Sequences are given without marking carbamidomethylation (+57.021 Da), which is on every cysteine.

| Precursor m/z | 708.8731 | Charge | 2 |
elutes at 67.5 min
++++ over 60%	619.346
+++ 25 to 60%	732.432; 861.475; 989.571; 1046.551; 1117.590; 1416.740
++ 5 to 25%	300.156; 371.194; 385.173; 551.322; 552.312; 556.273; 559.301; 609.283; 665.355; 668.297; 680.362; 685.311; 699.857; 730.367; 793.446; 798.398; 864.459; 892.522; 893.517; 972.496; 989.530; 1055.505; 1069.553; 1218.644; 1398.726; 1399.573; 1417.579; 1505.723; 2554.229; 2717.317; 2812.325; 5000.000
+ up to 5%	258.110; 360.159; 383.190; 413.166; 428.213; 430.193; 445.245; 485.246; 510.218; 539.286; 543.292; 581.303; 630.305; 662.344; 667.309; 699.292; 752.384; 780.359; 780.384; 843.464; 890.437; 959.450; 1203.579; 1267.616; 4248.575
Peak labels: y6+ at 732.432, y7+ +E at 861.475, y8+ +Q at 989.530, y9+ +G at 1046.551, y10+ +A at 1117.590, y10++ at 559.301, b3+ +LGE at 300.156, b4+ +A at 371.194, b5+ +G at 428.213, b6+ +Q at 556.273, b7+ +E at 685.311, y7-H2O+ at 843.464, y8-NH3+ at 972.496, b7-H2O+ at 667.309, b7-NH3+ at 668.297, p-H2O++ at 699.857, p+ at 1416.740, int GEA at 258.110
First choice: LGEAGQEVPEFLK (confidence 0.90)
Elemental formula: C64H101N15O21
Mass error: +1.4 ppm
Share of listed intensity explained: 36%
Bond coverage: 5 of 12
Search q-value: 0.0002
Neutral mass: 1415.732 Da

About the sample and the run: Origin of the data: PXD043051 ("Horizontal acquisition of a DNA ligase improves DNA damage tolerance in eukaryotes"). The biological material was derived from Adineta vaga. Sample conditions: material: whole animal soluble protein extract. The enzyme used for digestion was trypsin. Analysis was carried out on timsTOF Pro.